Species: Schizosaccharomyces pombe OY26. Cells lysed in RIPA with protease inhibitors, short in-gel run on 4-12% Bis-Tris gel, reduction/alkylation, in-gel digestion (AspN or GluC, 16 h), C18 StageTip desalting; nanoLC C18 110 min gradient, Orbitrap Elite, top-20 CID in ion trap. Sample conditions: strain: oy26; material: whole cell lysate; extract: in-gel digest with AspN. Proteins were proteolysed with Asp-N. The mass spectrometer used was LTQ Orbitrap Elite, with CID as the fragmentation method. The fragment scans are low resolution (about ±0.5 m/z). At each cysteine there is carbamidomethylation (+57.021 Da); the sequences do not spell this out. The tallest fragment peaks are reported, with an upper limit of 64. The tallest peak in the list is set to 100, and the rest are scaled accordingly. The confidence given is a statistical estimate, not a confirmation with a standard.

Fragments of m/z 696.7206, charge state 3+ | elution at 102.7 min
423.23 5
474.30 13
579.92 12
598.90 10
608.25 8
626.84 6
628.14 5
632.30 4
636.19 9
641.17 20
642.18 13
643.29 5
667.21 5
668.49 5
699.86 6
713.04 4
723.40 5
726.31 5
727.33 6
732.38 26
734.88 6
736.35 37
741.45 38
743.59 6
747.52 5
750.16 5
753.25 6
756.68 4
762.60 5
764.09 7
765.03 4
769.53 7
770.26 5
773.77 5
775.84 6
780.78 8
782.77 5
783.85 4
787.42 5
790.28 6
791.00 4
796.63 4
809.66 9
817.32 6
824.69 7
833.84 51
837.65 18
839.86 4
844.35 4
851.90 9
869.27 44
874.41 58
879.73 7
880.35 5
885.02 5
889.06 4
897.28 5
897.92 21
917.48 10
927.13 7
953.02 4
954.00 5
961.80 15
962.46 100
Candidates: {"DAKRVLILGSGGLSIGQAGEF": "highly likely"}
Mods: none
Theoretical neutral mass: 2087.1375 Da
Precursor error: +1.2 ppm
Share of listed intensity explained: 36%
Bond coverage: 7 of 20
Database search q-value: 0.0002
Protein match: Multifunctional protein ura1 (ura1, Q09794)
Protein positions: 473-493
Organism: Schizosaccharomyces pombe
Measured neutral mass: 2087.140 Da
Assigned peaks:
423.23 5 y4
474.30 13 ?
579.92 12 b18+++
598.90 10 b19+++
608.25 8 y6
626.84 6 ?
628.14 5 ?
632.30 4 ?
636.19 9 ?
641.17 20 b13++
642.18 13 ?
643.29 5 ?
667.21 5 ?
668.49 5 ?
699.86 6 ?
713.04 4 ?
723.40 5 ?
726.31 5 ?
727.33 6 ?
732.38 26 ?
734.88 6 ?
736.35 37 ?
741.45 38 ?
743.59 6 ?
747.52 5 ?
750.16 5 ?
753.25 6 ?
756.68 4 ?
762.60 5 ?
764.09 7 ?
765.03 4 ?
769.53 7 ?
770.26 5 ?
773.77 5 ?
775.84 6 ?
780.78 8 ?
782.77 5 ?
783.85 4 ?
787.42 5 ?
790.28 6 ?
791.00 4 ?
796.63 4 b7
809.66 9 ?
817.32 6 ?
824.69 7 ?
833.84 51 b17++
837.65 18 ?
839.86 4 ?
844.35 4 ?
851.90 9 ?
869.27 44 b18++
874.41 58 ?
879.73 7 ?
880.35 5 ?
885.02 5 ?
889.06 4 ?
897.28 5 ?
897.92 21 b19++
917.48 10 ?
927.13 7 ?
953.02 4 ?
954.00 5 ?
961.80 15 ?
962.46 100 b20++